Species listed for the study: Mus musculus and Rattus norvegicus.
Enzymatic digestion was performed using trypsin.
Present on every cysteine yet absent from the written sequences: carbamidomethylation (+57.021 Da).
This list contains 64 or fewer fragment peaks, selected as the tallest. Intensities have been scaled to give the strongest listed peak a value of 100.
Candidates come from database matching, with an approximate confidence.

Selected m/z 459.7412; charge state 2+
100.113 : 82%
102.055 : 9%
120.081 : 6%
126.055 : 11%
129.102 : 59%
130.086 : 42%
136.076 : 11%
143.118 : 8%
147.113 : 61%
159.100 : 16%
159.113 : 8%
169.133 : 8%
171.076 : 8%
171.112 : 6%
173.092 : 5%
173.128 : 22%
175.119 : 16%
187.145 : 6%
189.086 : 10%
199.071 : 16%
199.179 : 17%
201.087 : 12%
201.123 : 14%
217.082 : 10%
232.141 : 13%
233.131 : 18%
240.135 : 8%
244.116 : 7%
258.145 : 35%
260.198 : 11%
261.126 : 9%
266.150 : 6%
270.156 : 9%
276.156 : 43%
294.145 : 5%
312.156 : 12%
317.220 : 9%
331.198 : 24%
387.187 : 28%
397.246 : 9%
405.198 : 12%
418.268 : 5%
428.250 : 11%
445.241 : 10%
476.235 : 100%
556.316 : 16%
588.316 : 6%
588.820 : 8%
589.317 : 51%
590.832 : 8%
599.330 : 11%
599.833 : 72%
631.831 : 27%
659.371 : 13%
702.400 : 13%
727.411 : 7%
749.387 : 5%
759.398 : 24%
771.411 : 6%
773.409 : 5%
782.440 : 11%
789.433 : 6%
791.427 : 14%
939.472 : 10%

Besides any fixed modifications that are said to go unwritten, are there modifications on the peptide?
None to report.

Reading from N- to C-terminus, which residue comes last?
Lysine, K.

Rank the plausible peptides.
ESLIAEEK
Probability: 0.99
Alternatives: none found

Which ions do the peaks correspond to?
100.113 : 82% n/a
102.055 : 9% a1
120.081 : 6% n/a
126.055 : 11% n/a
129.102 : 59% y1-18
130.086 : 42% y1-17
136.076 : 11% n/a
143.118 : 8% n/a
147.113 : 61% y1
159.100 : 16% n/a
159.113 : 8% n/a
169.133 : 8% n/a
171.076 : 8% n/a
171.112 : 6% n/a
173.092 : 5% n/a
173.128 : 22% n/a
175.119 : 16% n/a
187.145 : 6% n/a
189.086 : 10% a2
199.071 : 16% b2-18
199.179 : 17% n/a
201.087 : 12% n/a
201.123 : 14% n/a
217.082 : 10% b2
232.141 : 13% n/a
233.131 : 18% n/a
240.135 : 8% n/a
244.116 : 7% n/a
258.145 : 35% y2-18
260.198 : 11% n/a
261.126 : 9% n/a
266.150 : 6% n/a
270.156 : 9% n/a
276.156 : 43% y2
294.145 : 5% n/a
312.156 : 12% b3-18
317.220 : 9% n/a
331.198 : 24% n/a
387.187 : 28% y3-18
397.246 : 9% n/a
405.198 : 12% y3
418.268 : 5% n/a
428.250 : 11% n/a
445.241 : 10% n/a
476.235 : 100% y4
556.316 : 16% n/a
588.316 : 6% n/a
588.820 : 8% n/a
589.317 : 51% y5
590.832 : 8% n/a
599.330 : 11% n/a
599.833 : 72% n/a
631.831 : 27% n/a
659.371 : 13% n/a
702.400 : 13% y6
727.411 : 7% n/a
749.387 : 5% n/a
759.398 : 24% n/a
771.411 : 6% n/a
773.409 : 5% n/a
782.440 : 11% n/a
789.433 : 6% y7
791.427 : 14% n/a
939.472 : 10% n/a